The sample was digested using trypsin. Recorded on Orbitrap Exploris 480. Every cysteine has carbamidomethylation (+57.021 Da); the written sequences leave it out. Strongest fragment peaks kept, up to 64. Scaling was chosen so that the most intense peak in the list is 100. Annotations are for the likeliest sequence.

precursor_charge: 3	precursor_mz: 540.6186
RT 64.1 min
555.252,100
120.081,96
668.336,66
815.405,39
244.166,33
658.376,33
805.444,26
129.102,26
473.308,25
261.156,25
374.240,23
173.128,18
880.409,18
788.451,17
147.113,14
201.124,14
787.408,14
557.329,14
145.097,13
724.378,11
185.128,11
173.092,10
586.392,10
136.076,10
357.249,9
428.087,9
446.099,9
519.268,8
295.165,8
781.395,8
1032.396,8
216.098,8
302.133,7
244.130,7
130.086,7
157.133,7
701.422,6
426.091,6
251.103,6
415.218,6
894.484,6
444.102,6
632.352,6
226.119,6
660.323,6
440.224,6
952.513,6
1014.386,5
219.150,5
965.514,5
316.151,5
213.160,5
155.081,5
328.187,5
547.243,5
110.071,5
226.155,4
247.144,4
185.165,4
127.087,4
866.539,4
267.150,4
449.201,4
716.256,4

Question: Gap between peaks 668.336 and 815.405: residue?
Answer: Spacing 147.069 -> phenylalanine (F), residue mass 147.068.

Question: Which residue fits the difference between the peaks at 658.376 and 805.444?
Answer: The spacing comes out at 147.068. That corresponds to phenylalanine (F), residue mass 147.068.

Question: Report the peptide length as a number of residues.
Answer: Length: 14 residues.

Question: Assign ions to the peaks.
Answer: y(1) (147.113), y(2) (244.166), y(3) (357.249), y(5) (557.329), y(6) (658.376), y(7) (805.444), y(8) (952.513), b(4) (440.224), b(5) (555.252), b(6) (668.336), b(7) (815.405), y(1)-H2O (129.102), y(1)-NH3 (130.086), y(2)-H2O (226.155), a(7) (787.408), int TA-CO (145.097), int TA-H2O (155.081), int TA (173.092), int TAE (302.133), int TAEL (415.218), int FTAE (449.201), immonium F (120.081)

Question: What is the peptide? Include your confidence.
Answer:
1. ARPDDIFFTAELPK (confidence 0.99)

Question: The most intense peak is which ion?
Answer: mz=555.252; ion=b(5); description=the first 5 residues (ARPDD), charge 1+

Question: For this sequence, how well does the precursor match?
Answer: The computed m/z is 540.6191; the error is therefore -0.9 ppm.

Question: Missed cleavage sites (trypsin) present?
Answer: No missed cleavages.

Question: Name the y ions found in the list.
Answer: y1, y2, y3, y5, y6, y7 and y8.